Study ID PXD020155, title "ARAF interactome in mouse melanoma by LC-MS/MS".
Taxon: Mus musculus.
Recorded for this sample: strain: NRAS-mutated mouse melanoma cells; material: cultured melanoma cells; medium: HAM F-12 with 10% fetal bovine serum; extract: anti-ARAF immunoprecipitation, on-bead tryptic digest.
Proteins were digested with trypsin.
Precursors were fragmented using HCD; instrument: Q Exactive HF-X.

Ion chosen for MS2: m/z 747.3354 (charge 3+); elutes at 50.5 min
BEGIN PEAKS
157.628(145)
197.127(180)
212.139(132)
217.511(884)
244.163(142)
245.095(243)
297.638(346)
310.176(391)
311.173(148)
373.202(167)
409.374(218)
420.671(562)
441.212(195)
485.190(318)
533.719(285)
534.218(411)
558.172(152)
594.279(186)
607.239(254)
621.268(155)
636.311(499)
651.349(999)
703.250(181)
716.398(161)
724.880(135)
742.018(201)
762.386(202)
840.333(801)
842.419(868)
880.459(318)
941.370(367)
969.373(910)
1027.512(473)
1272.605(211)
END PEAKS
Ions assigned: y2 +YK (310.176), y3 +M (441.212), y5 +PL (651.349), y7 +TQ (880.459), y8 +F (1027.512), y10(2+) +PM[+15.9949] (636.311), b5 (594.279), b5(2+) (297.638), b7 +MD (840.333), b7(2+) (420.671), b8 +E (969.373), b8(2+) (485.190), b9(2+) +P (533.719), b10(2+) +M[+15.9949] (607.239), y6-NH3 (762.386), internal-PM[+15.9949] (245.095), internal-PM[+15.9949]FTQ (621.268)
Peptide matches: {"RGHNEMDEPM[+15.9949]FTQPLMYK": "very high, 99%"}
Monoisotopic mass: 2238.9860 Da | Precursor mass error: -0.7 ppm | Cleavages seen: 9 of 17 | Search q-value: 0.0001 | Residues the ladder does not order: R1-E5, M6-D7, T12-Q13, P14-L15, Y17-K18